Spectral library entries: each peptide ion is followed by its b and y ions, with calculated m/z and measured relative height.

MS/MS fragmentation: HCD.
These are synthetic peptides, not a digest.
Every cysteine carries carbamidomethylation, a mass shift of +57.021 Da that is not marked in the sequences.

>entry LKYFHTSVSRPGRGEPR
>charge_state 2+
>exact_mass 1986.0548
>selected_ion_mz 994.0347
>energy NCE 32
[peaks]
175.1190,7 [y1]
242.1863,4 [b2]
272.1717,100 [y2]
401.2143,6 [y3]
458.2358,13 [y4]
689.3770,4 [b5]
768.4111,15 [y7]
790.4246,4 [b6]
858.4525,12 [b15++]
906.9788,16 [b16++]
976.5251,47 [b8]
1219.6582,10 [b10]
1715.8976,6 [b15]

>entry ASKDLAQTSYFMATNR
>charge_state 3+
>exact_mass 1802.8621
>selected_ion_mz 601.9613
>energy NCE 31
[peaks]
159.0764,9 [b2]
175.1190,9 [y1]
289.1619,2 [y2]
357.6927,8 [b7++]
370.1814,3 [y6++]
390.2096,24 [y3]
402.1983,3 [b4]
451.7325,3 [b9++]
461.2467,75 [y4]
515.2824,13 [b5]
586.3195,21 [b6]
592.2872,99 [y5]
714.3781,13 [b7]
739.3556,100 [y6]
815.4258,8 [b8]
902.4189,51 [y7]
989.4509,22 [y8]
1065.5211,10 [b10]
1090.4987,14 [y9]

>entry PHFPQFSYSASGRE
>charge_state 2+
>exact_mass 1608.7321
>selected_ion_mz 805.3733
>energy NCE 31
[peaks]
235.1190,100 [b2]
361.1830,1 [y3]
382.1874,25 [b3]
448.2150,2 [y4]
606.2842,3 [y6]
607.2987,2 [b5]
614.7833,6 [y11++]
688.3175,10 [y12++]
731.8467,1 [b13++]
754.3671,1 [b6]
756.8469,9 [y13++]
769.3475,2 [y7]
856.3795,6 [y8]
1003.4479,5 [y9]
1004.4625,2 [b8]
1131.5065,4 [y10]
1228.5593,77 [y11]
1375.6277,25 [y12]

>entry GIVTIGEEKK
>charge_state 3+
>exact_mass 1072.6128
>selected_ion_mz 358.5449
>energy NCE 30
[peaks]
147.1128,15 [y1]
171.1128,27 [b2]
270.1812,2 [b3]
275.2078,27 [y2]
295.6609,2 [y5++]
352.2029,12 [y6++]
371.2289,2 [b4]
402.7267,15 [y7++]
404.2504,14 [y3]
452.2609,8 [y8++]
508.8029,1 [y9++]
533.2930,6 [y4]
590.3144,100 [y5]
703.3985,55 [y6]
804.4462,35 [y7]

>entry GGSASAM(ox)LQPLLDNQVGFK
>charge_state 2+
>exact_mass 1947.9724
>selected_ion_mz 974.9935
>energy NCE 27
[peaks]
147.1128,4 [y1]
202.0822,1 [b3]
273.1194,2 [b4]
294.1812,3 [y2]
351.2027,15 [y3]
360.1514,3 [b5]
431.1885,5 [b6]
450.2711,6 [y4]
578.2239,7 [b7]
578.3297,2 [y5]
691.3079,10 [b8]
692.3726,8 [y6]
759.9029,1 [y13++]
807.3995,16 [y7]
819.3665,17 [b9]
874.4560,1 [y16++]
916.4193,1 [b10]
920.4836,10 [y8]
1029.5034,2 [b11]
1033.5676,3 [y9]
1130.6205,100 [y10]
1142.5874,2 [b12]
1258.6790,14 [y11]
1371.7631,12 [y12]
1518.7985,4 [y13]
1589.8356,2 [y14]

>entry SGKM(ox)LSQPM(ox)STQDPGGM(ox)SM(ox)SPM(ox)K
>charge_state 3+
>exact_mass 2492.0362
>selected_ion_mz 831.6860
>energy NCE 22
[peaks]
391.2010,9 [y3]
496.7306,8 [b9++]
533.2752,11 [b5]
535.7194,100 [y10++]
593.2328,15 [y11++]
620.3073,10 [b6]
654.7997,14 [b12++]
712.3004,51 [y6]
712.3132,51 [b13++]
748.3658,56 [b7]
751.3020,6 [y14++]
873.3461,68 [y16++]
916.3573,6 [y8]
973.3787,6 [y9]
1008.4125,8 [b19++]
1070.4315,46 [y10]
1185.4585,14 [y11]
1423.6191,30 [b13]

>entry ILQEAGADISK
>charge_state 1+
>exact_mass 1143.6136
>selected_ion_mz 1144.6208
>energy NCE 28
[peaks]
227.1754,6 [b2]
234.1448,7 [y2]
347.2289,16 [y3]
355.2340,12 [b3]
462.2558,38 [y4]
484.2766,19 [b4]
533.2930,16 [y5]
555.3137,25 [b5]
590.3144,70 [y6]
612.3351,15 [b6]
661.3515,65 [y7]
683.3723,27 [b7]
790.3941,44 [y8]
798.3992,100 [b8]
911.4833,49 [b9]
918.4527,28 [y9]
998.5153,9 [b10]
1031.5367,14 [y10]

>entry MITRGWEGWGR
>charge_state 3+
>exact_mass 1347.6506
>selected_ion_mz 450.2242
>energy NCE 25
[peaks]
175.1190,3 [y1]
209.6135,1 [y3++]
232.1404,3 [y2]
238.1242,1 [y4++]
245.1318,6 [b2]
373.1943,1 [b6++]
418.2197,2 [y3]
437.7156,2 [b7++]
466.2263,1 [b8++]
475.2412,12 [y4]
502.2465,1 [y8++]
552.7703,100 [y9++]
604.2838,3 [y5]
609.3123,60 [y10++]
745.3814,2 [b6]
847.3846,1 [y7]
874.4240,1 [b7]
931.4454,1 [b8]

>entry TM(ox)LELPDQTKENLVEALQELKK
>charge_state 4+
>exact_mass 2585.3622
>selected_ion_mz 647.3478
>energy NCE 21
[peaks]
147.1128,2 [y1]
249.0903,38 [b2]
275.2078,1 [y2]
362.1744,9 [b3]
379.7422,1 [y6++]
388.2918,1 [y3]
415.2607,1 [y7++]
479.7820,1 [y8++]
491.2170,4 [b4]
517.3344,1 [y4]
529.3162,1 [y9++]
548.3173,1 [y14+++]
587.2946,1 [b10++]
591.0035,5 [y15+++]
604.3011,4 [b5]
629.3458,1 [y16+++]
645.3930,2 [y5]
661.6968,22 [y17+++]
699.3914,19 [y18+++]
707.4010,1 [y12++]
708.8374,2 [b12++]
742.4056,31 [y19+++]
758.4771,1 [y6]
765.3795,4 [b13++]
771.4485,1 [y13++]
780.1003,100 [y20+++]
814.9136,1 [b14++]
816.3808,1 [b7]
821.9724,1 [y14++]
829.1121,3 [y21+++]
879.4349,1 [b15++]
914.9535,1 [b16++]
958.5568,3 [y8]
992.0415,3 [y17++]
1048.5835,1 [y18++]
1113.1049,1 [y19++]

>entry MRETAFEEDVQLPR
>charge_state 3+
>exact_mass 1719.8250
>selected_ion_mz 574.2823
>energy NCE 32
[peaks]
175.1190,18 [y1]
257.1608,2 [y4++]
259.6232,1 [b4++]
272.1717,52 [y2]
288.1489,4 [b2]
306.6950,3 [y5++]
368.6760,2 [b6++]
385.2558,48 [y3]
417.1915,3 [b3]
433.1973,2 [b7++]
497.7186,1 [b8++]
513.3143,100 [y4]
518.2391,10 [b4]
555.2321,4 [b9++]
589.2762,64 [b5]
612.3828,44 [y5]
727.4097,56 [y6]
736.3447,62 [b6]
856.4523,41 [y7]
865.3873,42 [b7]
985.4949,14 [y8]
994.4299,9 [b8]
1109.4568,54 [b9]
1208.5253,3 [b10]
1336.5837,2 [b11]

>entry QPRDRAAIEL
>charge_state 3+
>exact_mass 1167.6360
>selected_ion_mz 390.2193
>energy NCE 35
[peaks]
132.1019,85 [y1]
226.1186,1 [b2]
249.1270,1 [b4++]
327.1775,26 [b5++]
362.6961,22 [b6++]
382.2197,4 [b3]
398.2146,100 [b7++]
445.2657,6 [y4]
454.7567,31 [b8++]
519.2780,25 [b9++]
795.4220,9 [b7]

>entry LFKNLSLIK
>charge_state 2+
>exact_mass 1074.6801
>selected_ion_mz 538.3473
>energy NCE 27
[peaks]
147.1128,31 [y1]
260.1969,12 [y2]
261.1598,24 [b2]
373.2809,4 [y3]
389.2547,3 [b3]
408.2711,79 [y7++]
460.3130,10 [y4]
481.8053,81 [y8++]
503.2976,6 [b4]
573.3970,10 [y5]
616.3817,5 [b5]
687.4399,58 [y6]
703.4138,4 [b6]
815.5349,100 [y7]
929.5818,15 [b8]
962.6033,18 [y8]